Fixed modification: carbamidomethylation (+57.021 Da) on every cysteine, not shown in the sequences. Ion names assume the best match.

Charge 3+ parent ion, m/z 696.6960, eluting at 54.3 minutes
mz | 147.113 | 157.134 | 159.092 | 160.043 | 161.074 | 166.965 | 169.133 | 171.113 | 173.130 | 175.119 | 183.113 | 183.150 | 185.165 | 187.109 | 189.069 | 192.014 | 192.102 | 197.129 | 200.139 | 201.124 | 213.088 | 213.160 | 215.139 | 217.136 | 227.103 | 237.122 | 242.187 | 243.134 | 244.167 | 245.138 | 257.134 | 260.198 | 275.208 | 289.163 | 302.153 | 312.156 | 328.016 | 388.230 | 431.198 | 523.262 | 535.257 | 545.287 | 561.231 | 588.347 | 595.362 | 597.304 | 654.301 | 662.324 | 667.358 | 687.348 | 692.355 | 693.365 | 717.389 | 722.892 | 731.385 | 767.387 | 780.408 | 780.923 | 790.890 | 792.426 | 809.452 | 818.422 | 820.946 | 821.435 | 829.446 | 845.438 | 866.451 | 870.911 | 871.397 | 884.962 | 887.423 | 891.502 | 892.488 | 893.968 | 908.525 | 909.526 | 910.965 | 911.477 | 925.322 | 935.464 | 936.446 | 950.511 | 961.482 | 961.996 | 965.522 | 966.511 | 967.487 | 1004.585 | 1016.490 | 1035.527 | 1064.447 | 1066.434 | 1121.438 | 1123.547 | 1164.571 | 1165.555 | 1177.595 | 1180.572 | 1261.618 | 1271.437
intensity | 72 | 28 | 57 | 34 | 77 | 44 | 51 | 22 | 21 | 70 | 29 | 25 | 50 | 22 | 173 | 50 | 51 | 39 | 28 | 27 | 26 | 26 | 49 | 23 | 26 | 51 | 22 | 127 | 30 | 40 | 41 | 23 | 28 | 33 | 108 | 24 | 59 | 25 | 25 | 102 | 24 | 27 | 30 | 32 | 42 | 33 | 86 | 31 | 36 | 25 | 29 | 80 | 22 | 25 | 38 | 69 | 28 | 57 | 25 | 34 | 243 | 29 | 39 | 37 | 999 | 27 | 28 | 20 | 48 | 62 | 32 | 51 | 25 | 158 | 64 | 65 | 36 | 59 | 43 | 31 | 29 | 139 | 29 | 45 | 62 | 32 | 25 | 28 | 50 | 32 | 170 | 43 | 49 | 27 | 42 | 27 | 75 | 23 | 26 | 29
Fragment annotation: y1 at 175.119; y5 at 523.262; y6 at 654.301; y7 at 767.387; y8 at 866.451; y9 at 965.522; y11 at 1177.595; y12++ at 667.358; y13++ at 731.385; y14++ at 780.923; y15++ at 829.446; y16++ at 893.968; y17++ at 950.511; b2 at 189.069; b3 at 302.153; b4 at 431.198; b8 at 911.477; b10 at 1123.547; y16-H2O++ at 884.962; a2 at 161.074; internal PV-CO at 169.133; internal VL-CO at 185.165; internal PV at 197.129; internal PD at 213.088; internal VL at 213.160; internal LE-CO at 215.139; internal EP at 227.103; internal LE at 243.134; internal PDV at 312.156; internal PVQRPD at 693.365
Suggested sequence: GMLEPVQRPDVVLMGAGYR
Conf.: firm, 99%
PTMs: none
Chemical formula: C91H150N26O26S2
Monoisotopic mass: 2087.0656 Da
Precursor error: +0.3 ppm
Share of listed intensity explained: 52%
Source protein: Basement membrane-specific heparan sulfate proteoglycan core protein (HSPG2, P98160)
Organism: Homo sapiens
Neutral mass: 2087.066 Da

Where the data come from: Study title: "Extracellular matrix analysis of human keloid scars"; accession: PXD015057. The sample was prepared from Homo sapiens. Experimental condition: material: dermis (de-epithelialized skin); extract: 0.5 M sodium chloride (loosely bound ECM fraction). The proteins underwent trypsin digestion. The instrument in this experiment was Q Exactive.